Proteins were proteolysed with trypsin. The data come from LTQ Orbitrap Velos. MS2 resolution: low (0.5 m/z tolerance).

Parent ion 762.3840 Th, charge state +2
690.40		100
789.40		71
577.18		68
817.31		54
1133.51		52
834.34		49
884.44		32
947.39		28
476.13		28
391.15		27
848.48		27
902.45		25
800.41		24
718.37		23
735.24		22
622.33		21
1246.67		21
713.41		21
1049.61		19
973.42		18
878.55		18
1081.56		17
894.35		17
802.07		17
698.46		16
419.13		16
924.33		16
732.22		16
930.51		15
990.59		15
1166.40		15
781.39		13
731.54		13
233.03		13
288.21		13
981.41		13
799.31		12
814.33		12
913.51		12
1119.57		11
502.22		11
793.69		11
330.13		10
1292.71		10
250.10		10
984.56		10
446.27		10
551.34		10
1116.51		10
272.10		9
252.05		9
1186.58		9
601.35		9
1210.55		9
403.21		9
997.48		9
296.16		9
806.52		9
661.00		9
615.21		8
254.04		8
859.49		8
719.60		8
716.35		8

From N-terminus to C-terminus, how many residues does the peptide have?
13 residues long.

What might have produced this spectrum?
NYIC(cam)ALVLTDEGR
ID confidence: very high, 99%

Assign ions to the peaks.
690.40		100 y6
789.40		71 y7
577.18		68 y5
817.31		54 b7-NH3
1133.51		52 y10
834.34		49 b7
884.44		32 y8-H2O
947.39		28 b8
476.13		28 y4
391.15		27 b3
848.48		27 unknown
902.45		25 y8
800.41		24 unknown
718.37		23 b6-NH3
735.24		22 b6
622.33		21 b5
1246.67		21 y11
713.41		21 unknown
1049.61		19 unknown
973.42		18 y9
878.55		18 unknown
1081.56		17 unknown
894.35		17 unknown
802.07		17 unknown
698.46		16 unknown
419.13		16 unknown
924.33		16 unknown
732.22		16 unknown
930.51		15 b8-NH3
990.59		15 unknown
1166.40		15 unknown
781.39		13 unknown
731.54		13 unknown
233.03		13 unknown
288.21		13 unknown
981.41		13 unknown
799.31		12 unknown
814.33		12 unknown
913.51		12 unknown
1119.57		11 unknown
502.22		11 unknown
793.69		11 unknown
330.13		10 unknown
1292.71		10 b11
250.10		10 a2
984.56		10 unknown
446.27		10 unknown
551.34		10 unknown
1116.51		10 y10-NH3
272.10		9 unknown
252.05		9 unknown
1186.58		9 unknown
601.35		9 unknown
1210.55		9 unknown
403.21		9 unknown
997.48		9 unknown
296.16		9 unknown
806.52		9 unknown
661.00		9 unknown
615.21		8 unknown
254.04		8 unknown
859.49		8 unknown
719.60		8 unknown
716.35		8 unknown

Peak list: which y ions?
y4, y5, y6, y7, y8, y9, y10 and y11.

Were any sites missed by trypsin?
No missed cleavages.